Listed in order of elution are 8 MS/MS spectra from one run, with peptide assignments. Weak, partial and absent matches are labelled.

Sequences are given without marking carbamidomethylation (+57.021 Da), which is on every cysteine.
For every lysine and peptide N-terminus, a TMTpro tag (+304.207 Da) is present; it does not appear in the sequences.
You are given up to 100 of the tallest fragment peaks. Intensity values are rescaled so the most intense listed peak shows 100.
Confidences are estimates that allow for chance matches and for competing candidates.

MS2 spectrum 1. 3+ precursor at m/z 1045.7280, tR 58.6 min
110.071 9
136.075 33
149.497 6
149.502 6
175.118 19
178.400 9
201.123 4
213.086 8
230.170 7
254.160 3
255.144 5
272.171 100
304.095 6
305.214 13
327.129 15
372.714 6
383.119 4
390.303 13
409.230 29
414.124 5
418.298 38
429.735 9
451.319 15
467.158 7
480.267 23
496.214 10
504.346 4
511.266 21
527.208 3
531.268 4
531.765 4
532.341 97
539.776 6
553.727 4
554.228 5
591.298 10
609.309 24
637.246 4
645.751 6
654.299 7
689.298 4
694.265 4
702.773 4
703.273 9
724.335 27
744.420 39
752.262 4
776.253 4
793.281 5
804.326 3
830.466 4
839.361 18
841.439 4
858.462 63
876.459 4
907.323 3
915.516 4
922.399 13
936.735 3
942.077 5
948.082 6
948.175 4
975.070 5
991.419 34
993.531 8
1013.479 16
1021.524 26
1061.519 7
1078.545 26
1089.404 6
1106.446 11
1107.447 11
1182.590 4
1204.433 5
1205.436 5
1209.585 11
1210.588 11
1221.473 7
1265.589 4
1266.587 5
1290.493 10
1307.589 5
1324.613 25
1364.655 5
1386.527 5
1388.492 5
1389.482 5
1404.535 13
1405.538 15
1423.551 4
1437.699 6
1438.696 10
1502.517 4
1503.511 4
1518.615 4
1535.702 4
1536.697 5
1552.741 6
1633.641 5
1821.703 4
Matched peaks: 110.07 = Imm-H; 136.08 = Imm-Y; 175.12 = y1+; 213.09 = int PD; 254.16 = y2-H2O+; 255.14 = y2-NH3+; 272.17 = y2+; 304.10 = int GMD; 305.21 = tag ion; 327.13 = int NPD; 390.30 = a1+; 409.23 = y3+; 418.30 = b1+; 467.16 = int YGMD; 480.27 = y4+; 504.35 = a2+; 532.34 = b2+; 591.30 = y5-H2O+; 609.31 = y5+; 724.34 = y6+; 744.42 = b4+; 830.47 = a5+; 839.36 = y7+; 841.44 = b5-NH3+; 858.46 = b5+; 922.40 = y8-H3PO4+; 993.53 = a6+; 1021.52 = b6+; 1061.52 = b7-NH3+; 1078.55 = b7+; 1089.40 = y9-H3PO4+; 1204.43 = y10-H3PO4+; 1205.44 = y10-H3PO4+ 13C; 1209.59 = b8+; 1210.59 = b8+ 13C; 1307.59 = b9-NH3+; 1324.61 = b9+; 1437.70 = b10+; 1438.70 = b10+ 13C
Hits: {"INPDNYGMDLNS(ph)DDS(ph)T(ph)DDEAHPR": 0.90}
Elemental formula: C112[13C]7H183N32[15N]2O57P3S
From protein: Inner centromere protein (INCENP, Q9NQS7)
Location: 817-839

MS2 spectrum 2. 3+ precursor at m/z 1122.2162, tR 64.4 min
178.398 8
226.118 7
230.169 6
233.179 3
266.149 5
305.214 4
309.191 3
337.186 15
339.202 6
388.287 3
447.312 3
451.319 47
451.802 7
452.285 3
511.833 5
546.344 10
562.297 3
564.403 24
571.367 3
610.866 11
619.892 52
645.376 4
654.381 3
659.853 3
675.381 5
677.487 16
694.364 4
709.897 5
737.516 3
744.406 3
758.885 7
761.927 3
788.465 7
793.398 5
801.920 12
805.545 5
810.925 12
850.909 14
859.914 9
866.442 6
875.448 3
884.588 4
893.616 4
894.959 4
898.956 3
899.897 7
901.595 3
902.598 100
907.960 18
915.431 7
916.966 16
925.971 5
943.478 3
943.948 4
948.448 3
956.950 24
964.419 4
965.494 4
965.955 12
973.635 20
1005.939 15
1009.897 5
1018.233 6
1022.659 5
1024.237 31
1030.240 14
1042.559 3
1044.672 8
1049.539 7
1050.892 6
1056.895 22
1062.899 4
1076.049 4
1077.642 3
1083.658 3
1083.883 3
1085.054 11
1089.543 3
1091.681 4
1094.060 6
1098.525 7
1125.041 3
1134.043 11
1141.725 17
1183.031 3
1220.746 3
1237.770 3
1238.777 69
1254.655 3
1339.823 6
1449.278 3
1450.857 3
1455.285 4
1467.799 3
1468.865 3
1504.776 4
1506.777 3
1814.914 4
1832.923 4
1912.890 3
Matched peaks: 226.12 = int PQ; 266.15 = int PPA; 305.21 = tag ion; 337.19 = int PPAA; 339.20 = int PQL; 447.31 = b2++; 451.32 = y1+; 451.80 = y5++; 452.29 = int PQLI; 511.83 = b3++; 546.34 = b4-H3PO4++; 562.30 = int PPAAPQ; 564.40 = y2+; 571.37 = y8++; 610.87 = b5-H3PO4++; 619.89 = y9++; 659.85 = b5++; 677.49 = y3+; 694.36 = b6-H3PO4++; 737.52 = b1+; 758.89 = b7-H3PO4++; 805.55 = y4+; 893.62 = b2+; 899.90 = b9-H3PO4++; 902.60 = y5+; 964.42 = b10-H3PO4++; 973.64 = y6+; 1022.66 = b3+; 1044.67 = y7+; 1091.68 = b4-H3PO4+; 1141.73 = y8+; 1183.03 = b15-H3PO4++; 1238.78 = y9+; 1339.82 = y10+; 1450.86 = y11-H2O+; 1468.87 = y11+
Hits: {"KRES(ph)ES(ph)ES(ph)DETPPAAPQLIK": 0.98}
Elemental formula: C117[13C]21H232N29[15N]6O54P3
From protein: H/ACA ribonucleoprotein complex subunit DKC1 (DKC1, O60832)
Location: 448-467

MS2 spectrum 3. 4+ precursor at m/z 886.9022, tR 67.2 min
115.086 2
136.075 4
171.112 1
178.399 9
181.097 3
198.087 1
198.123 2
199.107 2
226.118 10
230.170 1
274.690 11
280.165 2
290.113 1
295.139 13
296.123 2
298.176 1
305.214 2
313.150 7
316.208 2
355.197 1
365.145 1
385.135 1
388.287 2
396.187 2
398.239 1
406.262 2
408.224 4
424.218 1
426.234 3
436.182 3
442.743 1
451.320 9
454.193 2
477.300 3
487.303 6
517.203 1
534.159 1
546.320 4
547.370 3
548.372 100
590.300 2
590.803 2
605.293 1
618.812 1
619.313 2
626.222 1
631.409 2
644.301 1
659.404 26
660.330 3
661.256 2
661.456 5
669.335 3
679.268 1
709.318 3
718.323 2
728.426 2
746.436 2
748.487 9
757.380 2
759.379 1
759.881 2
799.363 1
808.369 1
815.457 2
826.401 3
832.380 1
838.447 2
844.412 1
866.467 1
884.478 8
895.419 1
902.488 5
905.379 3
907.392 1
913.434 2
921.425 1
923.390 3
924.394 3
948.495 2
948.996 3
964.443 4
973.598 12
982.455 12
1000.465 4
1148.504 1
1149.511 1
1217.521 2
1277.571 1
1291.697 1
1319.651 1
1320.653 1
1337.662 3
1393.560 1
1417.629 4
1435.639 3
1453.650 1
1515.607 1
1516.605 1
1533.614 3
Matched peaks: 136.08 = Imm-Y; 171.11 = int TP-CO; 181.10 = int TP-H2O; 198.12 = int PQ-CO; 199.11 = int TP; 226.12 = int PQ; 274.69 = y2++; 280.17 = int PTV-H2O; 295.14 = int PQS-H2O; 298.18 = int PTV; 305.21 = tag ion; 313.15 = int PQS; 355.20 = int PTVG; 365.15 = int GSYG; 406.26 = b1+; 426.23 = int PQSL; 451.32 = y1+; 477.30 = b2+; 487.30 = y6++; 546.32 = b3-H3PO4+; 548.37 = y2+; 605.29 = int PTVGSY; 644.30 = b3+; 659.40 = b4-H3PO4+; 661.46 = y3+; 746.44 = b5-H3PO4+; 748.49 = y4+; 757.38 = b4+; 826.40 = b5-H2O+; 844.41 = b5+; 913.43 = b6-H3PO4+; 948.50 = y15++; 949.00 = y15++ 13C; 973.60 = y6+; 1000.47 = b7-H3PO4+; 1291.70 = y9+; 1393.56 = b10-H3PO4+
Hits: {"TAS(ph)ISS(ph)SPS(ph)EGTPTVGSYGCTPQSLPK": 0.70, "TAS(ph)ISS(ph)SPSEGT(ph)PTVGSYGCTPQSLPK": 0.15, "TAS(ph)ISS(ph)S(ph)PSEGTPTVGSYGCTPQSLPK": 0.10}
From protein: La-related protein 1 (LARP1, Q6PKG0)
Location: 845-871

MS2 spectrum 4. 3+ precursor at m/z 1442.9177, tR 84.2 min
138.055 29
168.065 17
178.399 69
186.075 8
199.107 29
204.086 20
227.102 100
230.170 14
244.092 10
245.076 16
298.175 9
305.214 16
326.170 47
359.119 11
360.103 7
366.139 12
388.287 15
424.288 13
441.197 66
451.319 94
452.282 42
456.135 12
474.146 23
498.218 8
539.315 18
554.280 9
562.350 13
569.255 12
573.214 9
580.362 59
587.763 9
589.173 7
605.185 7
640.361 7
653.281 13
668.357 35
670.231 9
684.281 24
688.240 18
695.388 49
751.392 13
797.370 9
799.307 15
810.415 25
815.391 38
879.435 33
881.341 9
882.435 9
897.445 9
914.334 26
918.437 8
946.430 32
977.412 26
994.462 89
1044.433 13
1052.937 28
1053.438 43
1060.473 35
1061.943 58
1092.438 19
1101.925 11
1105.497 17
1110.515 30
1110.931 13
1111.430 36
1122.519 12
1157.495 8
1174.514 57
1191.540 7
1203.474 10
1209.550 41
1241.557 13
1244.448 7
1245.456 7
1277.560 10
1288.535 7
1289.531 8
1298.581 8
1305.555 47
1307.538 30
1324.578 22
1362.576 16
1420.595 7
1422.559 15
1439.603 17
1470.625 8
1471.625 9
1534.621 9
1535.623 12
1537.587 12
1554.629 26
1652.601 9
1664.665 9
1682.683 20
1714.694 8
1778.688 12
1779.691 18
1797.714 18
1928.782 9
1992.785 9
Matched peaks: 199.11 = int PE-CO; 227.10 = int PE; 244.09 = int QD; 245.08 = int DE; 305.21 = tag ion; 326.17 = int DLP; 359.12 = int GGDE; 360.10 = int DED; 424.29 = a1+; 441.20 = int PEVD; 451.32 = y1+; 452.28 = b1+; 498.22 = int PEVDG; 539.32 = b2+; 562.35 = y2-H2O+; 569.26 = int PEVDGA; 580.36 = y2+; 640.36 = a3+; 668.36 = b3+; 695.39 = y3+; 751.39 = b4-CH4SO+; 810.42 = y4+; 815.39 = b4+; 879.44 = y5-H3PO4+; 882.44 = b5-CH4SO+; 918.44 = a5+; 946.43 = b5+; 977.41 = y5+; 994.46 = y6-H3PO4+; 1060.47 = b6+; 1061.94 = y17-H3PO4++; 1092.44 = y6+; 1101.93 = y17-H2O++; 1110.52 = b7-CH4SO+; 1110.93 = y17++; 1111.43 = y17++ 13C; 1122.52 = y7-H3PO4+; 1157.50 = b7-NH3+; 1174.51 = b7+; 1203.47 = y7-NH3+; 1209.55 = y8-H3PO4+; 1241.56 = b8-CH4SO+; 1277.56 = a8+; 1288.54 = b8-NH3+; 1289.53 = b8-NH3+ 13C; 1298.58 = b9-CH4SO+; 1305.56 = b8+; 1307.54 = y8+; 1324.58 = y9-H3PO4+; 1362.58 = b9+; 1422.56 = y9+; 1439.60 = y10-H3PO4+; 1470.63 = b11-CH4SO+; 1471.63 = b11-CH4SO+ 13C; 1534.62 = b11+; 1535.62 = b11+ 13C; 1537.59 = y10+; 1554.63 = y11-H3PO4+; 1652.60 = y11+; 1682.68 = y13-H3PO4+; 1714.69 = b13-CH4SO+; 1778.69 = b13+; 1779.69 = b13+ 13C; 1797.71 = y14-H3PO4+; 1928.78 = b15-CH4SO+; 1992.79 = b15+
Hits: {"FSEM(ox)MNNMGGDEDVDLPEVDGADDDSQDS(ph)DDEK with an M+1 precursor": 0.98}
Elemental formula: C158[13C]14H264N39[15N]4O78PS3
From protein: Prostaglandin E synthase 3 (PTGES3, Q15185)
Location: 123-155

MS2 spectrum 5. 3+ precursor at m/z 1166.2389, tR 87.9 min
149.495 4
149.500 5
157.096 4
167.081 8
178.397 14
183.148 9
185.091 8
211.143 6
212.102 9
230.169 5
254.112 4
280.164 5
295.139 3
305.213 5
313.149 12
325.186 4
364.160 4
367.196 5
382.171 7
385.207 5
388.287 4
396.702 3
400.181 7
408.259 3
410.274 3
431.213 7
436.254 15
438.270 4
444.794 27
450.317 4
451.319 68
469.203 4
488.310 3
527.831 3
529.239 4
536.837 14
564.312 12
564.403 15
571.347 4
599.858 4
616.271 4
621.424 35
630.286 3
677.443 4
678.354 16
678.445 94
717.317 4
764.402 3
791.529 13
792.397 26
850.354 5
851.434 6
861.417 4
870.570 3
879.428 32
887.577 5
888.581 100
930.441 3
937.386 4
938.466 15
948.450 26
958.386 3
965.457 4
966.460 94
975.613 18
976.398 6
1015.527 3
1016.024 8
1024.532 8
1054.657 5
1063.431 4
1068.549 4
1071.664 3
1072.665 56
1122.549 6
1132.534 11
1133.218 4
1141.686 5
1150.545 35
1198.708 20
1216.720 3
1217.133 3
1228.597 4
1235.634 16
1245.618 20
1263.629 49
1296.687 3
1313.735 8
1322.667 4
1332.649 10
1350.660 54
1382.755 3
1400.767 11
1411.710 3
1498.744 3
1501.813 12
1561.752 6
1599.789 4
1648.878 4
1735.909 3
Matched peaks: 157.10 = int SP-CO; 167.08 = int SP-H2O; 183.15 = int PL-CO; 185.09 = int SP; 211.14 = int PL; 212.10 = int PN; 295.14 = int PNT-H2O; 305.21 = tag ion; 313.15 = int PNT; 325.19 = int PLGG; 385.21 = int SPSI; 400.18 = int SPNT; 408.26 = a1+; 436.25 = b1+; 438.27 = int PLGGI; 444.79 = y6++; 451.32 = y1+; 488.31 = y7++; 527.83 = y8-H2O++; 536.84 = y8++; 564.31 = b2+; 564.40 = y2+; 571.35 = y9-H3PO4++; 599.86 = y10-H3PO4++; 621.42 = y3+; 678.35 = b3+; 678.45 = y4+; 764.40 = a4+; 791.53 = y5+; 792.40 = b4+; 851.43 = a5+; 861.42 = b5-H2O+; 879.43 = b5+; 888.58 = y6+; 938.47 = a6+; 948.45 = b6-H2O+; 966.46 = b6+; 975.61 = y7+; 1024.53 = y18-H3PO4++; 1054.66 = y8-H2O+; 1072.67 = y8+; 1122.55 = a8+; 1132.53 = b8-H2O+; 1141.69 = y9-H3PO4+; 1150.55 = b8+; 1198.71 = y10-H3PO4+; 1235.63 = a9+; 1245.62 = b9-H2O+; 1263.63 = b9+; 1296.69 = y10+; 1313.74 = y11-H3PO4+; 1322.67 = a10+; 1332.65 = b10-H2O+; 1350.66 = b10+; 1400.77 = y12-H3PO4+; 1411.71 = y11+; 1498.74 = y12+; 1501.81 = y13-H3PO4+; 1561.75 = b12+; 1599.79 = y13+; 1648.88 = y14-H3PO4+; 1735.91 = y15-H3PO4+
Hits: {"MQNNSSPSISPNTSFTSDGS(ph)PSPLGGIK with an M+1 precursor": 0.99}
Elemental formula: C133[13C]14H238N35[15N]4O54PS
From protein: 5'-3' exoribonuclease 2 (XRN2, Q9H0D6)
Location: 466-493

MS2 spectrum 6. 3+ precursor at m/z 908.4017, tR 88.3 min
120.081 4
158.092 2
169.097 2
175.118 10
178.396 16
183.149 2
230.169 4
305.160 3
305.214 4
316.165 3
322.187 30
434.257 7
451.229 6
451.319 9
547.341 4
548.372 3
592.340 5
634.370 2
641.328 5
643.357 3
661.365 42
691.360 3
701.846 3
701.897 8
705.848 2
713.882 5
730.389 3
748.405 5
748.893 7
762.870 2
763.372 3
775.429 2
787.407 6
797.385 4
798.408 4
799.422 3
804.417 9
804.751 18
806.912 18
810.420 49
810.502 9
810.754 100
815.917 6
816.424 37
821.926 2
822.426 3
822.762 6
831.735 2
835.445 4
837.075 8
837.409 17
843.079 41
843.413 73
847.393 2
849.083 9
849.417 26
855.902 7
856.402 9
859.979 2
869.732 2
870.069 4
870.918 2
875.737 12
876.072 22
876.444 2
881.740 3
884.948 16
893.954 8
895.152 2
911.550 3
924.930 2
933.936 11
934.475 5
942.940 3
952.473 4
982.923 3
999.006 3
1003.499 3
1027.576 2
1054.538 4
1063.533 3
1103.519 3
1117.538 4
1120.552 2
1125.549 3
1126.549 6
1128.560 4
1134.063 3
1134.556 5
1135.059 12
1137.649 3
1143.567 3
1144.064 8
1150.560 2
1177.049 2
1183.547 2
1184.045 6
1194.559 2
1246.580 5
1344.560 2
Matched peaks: 120.08 = Imm-F; 158.09 = y1-NH3+; 175.12 = y1+; 305.16 = y2-NH3+; 305.21 = tag ion; 322.19 = y2+; 434.26 = b1+; 451.23 = y3+; 547.34 = b2+; 592.34 = b8-H3PO4++; 634.37 = b3+; 641.33 = b8++; 643.36 = y5-H2O+; 661.37 = y5+; 705.85 = b9++; 713.88 = b10-H3PO4++; 730.39 = y6-H3PO4+; 762.87 = b10++; 763.37 = b10++ 13C; 787.41 = y7-H3PO4+; 797.39 = b11-H3PO4++; 855.90 = y14-H3PO4++; 856.40 = y14-H3PO4++ 13C; 870.92 = b12-H3PO4++; 875.74 = precursor-H3PO4+++; 876.07 = precursor-H3PO4+++ 13C; 934.48 = y8-H3PO4+; 982.92 = b14-H3PO4++; 1027.58 = b7-H3PO4+; 1125.55 = b7+; 1344.56 = y11-H3PO4+
Hits: {"ELSNS(ph)PLRENS(ph)FGS(ph)PLEFR": 0.95}
Elemental formula: C103[13C]7H175N28[15N]2O44P3
From protein: Serine/arginine repetitive matrix protein 2 (SRRM2, Q9UQ35)
Location: 1316-1334

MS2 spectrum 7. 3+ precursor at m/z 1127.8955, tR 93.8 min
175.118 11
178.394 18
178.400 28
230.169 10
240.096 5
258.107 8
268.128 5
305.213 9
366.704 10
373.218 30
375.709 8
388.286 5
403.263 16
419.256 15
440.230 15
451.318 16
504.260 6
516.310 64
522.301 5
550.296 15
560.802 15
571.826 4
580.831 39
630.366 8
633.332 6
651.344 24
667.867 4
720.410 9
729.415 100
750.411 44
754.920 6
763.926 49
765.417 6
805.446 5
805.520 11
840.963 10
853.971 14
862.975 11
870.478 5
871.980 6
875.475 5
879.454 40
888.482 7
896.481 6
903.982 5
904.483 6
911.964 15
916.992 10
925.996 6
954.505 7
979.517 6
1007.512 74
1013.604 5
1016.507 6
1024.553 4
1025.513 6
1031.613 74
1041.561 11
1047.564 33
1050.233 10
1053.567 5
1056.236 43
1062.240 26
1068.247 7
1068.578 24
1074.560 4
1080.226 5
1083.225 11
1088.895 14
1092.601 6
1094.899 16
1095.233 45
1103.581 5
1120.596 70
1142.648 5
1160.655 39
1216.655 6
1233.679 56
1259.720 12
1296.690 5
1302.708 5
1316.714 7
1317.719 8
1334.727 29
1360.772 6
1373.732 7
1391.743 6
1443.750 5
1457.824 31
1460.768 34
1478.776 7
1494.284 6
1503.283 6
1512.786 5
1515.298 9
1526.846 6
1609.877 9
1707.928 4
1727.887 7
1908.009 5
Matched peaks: 175.12 = y1+; 240.10 = int EQ-H2O; 258.11 = int EQ; 305.21 = tag ion; 373.22 = y3+; 403.26 = y4++; 419.26 = b1+; 516.31 = y6++; 522.30 = a2+; 550.30 = b2+; 571.83 = y7-H2O++; 580.83 = y7++; 630.37 = y8++; 633.33 = b3-H2O+; 651.34 = b3+; 720.41 = y10-H2O++; 729.42 = y10++; 750.41 = b4+; 763.93 = y11-H3PO4++; 805.52 = y4+; 862.98 = y13-H3PO4++; 879.45 = b5+; 911.96 = y13++; 979.52 = a6+; 1007.51 = b6+; 1013.60 = y6-H2O+; 1025.51 = y16-H3PO4++; 1031.61 = y6+; 1092.60 = a7+; 1094.90 = precursor-H3PO4+++; 1095.23 = precursor-H3PO4+++ 13C; 1120.60 = b7+; 1142.65 = y7-H2O+; 1160.66 = y7+; 1216.66 = b8-NH3+; 1233.68 = b8+; 1259.72 = y8+; 1316.71 = b9-H2O+; 1317.72 = b9-H2O+ 13C; 1334.73 = b9+; 1360.77 = y9+; 1373.73 = b10-H2O+; 1391.74 = b10+; 1457.82 = y10+; 1460.77 = b11-H3PO4+; 1526.85 = y11-H3PO4+
Hits: {"NMTVEQLLTGS(ph)PTS(ph)PTVEPEKPTR with an M+1 precursor": 0.98}
Elemental formula: C127[13C]14H238N32[15N]4O52P2S
From protein: (E3-independent) E2 ubiquitin-conjugating enzyme (UBE2O, Q9C0C9)
Location: 826-849

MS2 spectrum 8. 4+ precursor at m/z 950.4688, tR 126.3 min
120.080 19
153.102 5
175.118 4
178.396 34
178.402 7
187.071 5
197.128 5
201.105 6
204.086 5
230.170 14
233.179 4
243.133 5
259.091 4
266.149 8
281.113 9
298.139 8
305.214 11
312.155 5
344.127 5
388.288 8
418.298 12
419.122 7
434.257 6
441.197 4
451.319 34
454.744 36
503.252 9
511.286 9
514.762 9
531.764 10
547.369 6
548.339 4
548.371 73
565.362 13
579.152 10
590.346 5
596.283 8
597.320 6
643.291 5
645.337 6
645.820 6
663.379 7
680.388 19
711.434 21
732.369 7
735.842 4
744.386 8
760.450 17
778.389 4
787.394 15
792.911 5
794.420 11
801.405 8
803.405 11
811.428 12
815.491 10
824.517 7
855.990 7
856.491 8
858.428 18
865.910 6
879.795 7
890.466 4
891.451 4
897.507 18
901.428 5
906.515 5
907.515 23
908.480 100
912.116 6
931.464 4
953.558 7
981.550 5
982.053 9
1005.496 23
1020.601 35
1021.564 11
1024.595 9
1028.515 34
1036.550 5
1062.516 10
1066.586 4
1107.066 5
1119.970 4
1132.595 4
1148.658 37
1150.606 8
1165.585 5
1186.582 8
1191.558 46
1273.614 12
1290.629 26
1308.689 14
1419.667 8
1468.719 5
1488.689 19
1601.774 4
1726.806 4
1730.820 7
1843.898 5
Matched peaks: 175.12 = y1+; 305.21 = tag ion; 418.30 = b1+; 514.76 = y9++; 645.34 = y5+; 663.38 = b3+; 732.37 = y6+; 794.42 = b4+; 803.41 = y7+; 855.99 = b9++; 856.49 = b9++ 13C; 897.51 = b10-H3PO4++; 931.46 = y8+; 981.55 = b12-H3PO4++; 982.05 = b12-H3PO4++ 13C; 1028.52 = y9+; 1036.55 = b6+; 1165.59 = b7+; 1186.58 = y11+; 1273.61 = y12+
Hits: {"IMNMIEEIKT(ph)PAST(ph)PVSGTPQASPMIER with an M+2 precursor": 0.55, "IMNMIEEIKT(ph)PAS(ph)TPVSGTPQASPMIER with an M+2 precursor": 0.35, "IMNMIEEIKTPAS(ph)T(ph)PVSGTPQASPMIER with an M+2 precursor": 0.05}
From protein: BAR/IMD domain-containing adapter protein 2-like 1 (BAIAP2L1, Q9UHR4)
Location: 239-266

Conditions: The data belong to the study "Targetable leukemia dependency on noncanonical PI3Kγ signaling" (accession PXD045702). Taxon: Homo sapiens. Sample details: extract: phosphopeptide enrichment (Fe-NTA). The proteins underwent trypsin digestion. Instrument = Orbitrap Fusion Lumos; fragmentation = HCD.